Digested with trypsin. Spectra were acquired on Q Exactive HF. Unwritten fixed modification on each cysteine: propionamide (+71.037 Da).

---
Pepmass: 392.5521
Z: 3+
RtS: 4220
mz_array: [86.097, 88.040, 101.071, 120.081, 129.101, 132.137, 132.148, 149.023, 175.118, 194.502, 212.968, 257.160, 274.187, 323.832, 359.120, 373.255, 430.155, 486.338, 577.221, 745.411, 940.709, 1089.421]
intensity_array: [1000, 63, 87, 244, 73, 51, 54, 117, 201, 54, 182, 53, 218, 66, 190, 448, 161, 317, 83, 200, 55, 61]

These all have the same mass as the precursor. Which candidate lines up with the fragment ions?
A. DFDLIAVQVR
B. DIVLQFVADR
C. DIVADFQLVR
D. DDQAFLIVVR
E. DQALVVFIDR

Pick D, DDQAFLIVVR. The counts of b and y ions that match are 2 for A, 1 for B, 2 for C, 7 for D and 1 for E.

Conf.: 99%
Peaks accounted for:
m/z 175.118: y1 +R
m/z 274.187: y2 +V
m/z 373.255: y3 +V
m/z 486.338: y4 +I
m/z 359.120: b3 +DDQ
m/z 430.155: b4 +A
m/z 577.221: b5 +F
m/z 257.160: y2-NH3
m/z 88.040: a1
m/z 86.097: L/I immonium
m/z 101.071: Q immonium
m/z 120.081: F immonium